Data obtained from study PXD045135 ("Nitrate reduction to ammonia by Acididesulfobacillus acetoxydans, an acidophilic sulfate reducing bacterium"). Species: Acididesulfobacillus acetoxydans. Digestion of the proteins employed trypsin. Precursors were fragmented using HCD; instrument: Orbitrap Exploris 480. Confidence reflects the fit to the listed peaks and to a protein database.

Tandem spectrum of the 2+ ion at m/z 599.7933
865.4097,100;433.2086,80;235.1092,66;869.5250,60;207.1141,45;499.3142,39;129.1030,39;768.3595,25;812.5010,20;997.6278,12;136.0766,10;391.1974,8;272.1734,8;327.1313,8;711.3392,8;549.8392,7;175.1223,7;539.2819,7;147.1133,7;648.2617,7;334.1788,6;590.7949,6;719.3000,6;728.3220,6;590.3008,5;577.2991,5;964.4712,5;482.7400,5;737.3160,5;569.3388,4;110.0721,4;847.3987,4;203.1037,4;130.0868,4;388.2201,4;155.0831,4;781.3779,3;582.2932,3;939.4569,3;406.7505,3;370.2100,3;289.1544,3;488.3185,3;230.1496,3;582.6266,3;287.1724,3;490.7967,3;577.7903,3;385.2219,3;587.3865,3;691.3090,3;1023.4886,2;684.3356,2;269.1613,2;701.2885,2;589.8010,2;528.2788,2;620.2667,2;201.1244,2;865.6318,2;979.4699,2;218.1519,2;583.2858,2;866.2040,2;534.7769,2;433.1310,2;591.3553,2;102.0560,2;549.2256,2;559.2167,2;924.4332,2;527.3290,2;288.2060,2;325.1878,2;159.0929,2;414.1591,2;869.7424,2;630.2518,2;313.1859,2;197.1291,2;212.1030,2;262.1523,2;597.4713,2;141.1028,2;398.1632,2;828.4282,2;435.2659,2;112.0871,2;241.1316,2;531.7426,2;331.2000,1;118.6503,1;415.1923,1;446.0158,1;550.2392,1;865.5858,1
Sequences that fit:
1. AYVPGGDSYAAK 99%
PTMs: none | Formula: C54H79N13O18 | Calculated monoisotopic mass: 1197.5666 Da | Mass error: +4.5 ppm | Protein match: ABC transporter periplasmic binding domain protein (DEACI_4055, A0A8S0WIB7) | Taxon: Acididesulfobacillus acetoxydans | Precursor neutral mass: 1197.572 Da
Labelled peaks: y1 147.1133; y2 218.1519; y5 539.2819; y7 711.3392; y8 768.3595; y9 865.4097; y9(2+) 433.2086; y10 964.4712; y10(2+) 482.7400; b2 235.1092; b3 334.1788; y1-18 129.1030; y1-17 130.0868; y2-17 201.1244; y9-18 847.3987; a2 207.1141; p-18(2+) 590.7949; int PG 155.0831; int VP 197.1291; int PGG 212.1030; int PGGD 327.1313; Imm-Y 136.0766
Probable co-eluting peptide: TTKGPQVLLSR, charge 2, m/z 600.36; its peaks: b2 203.1037; y2 262.1523; b3 331.2000; b4 388.2201; y4 488.3185; y5 587.3865; y7 812.5010; y8 869.5250; y9 997.6278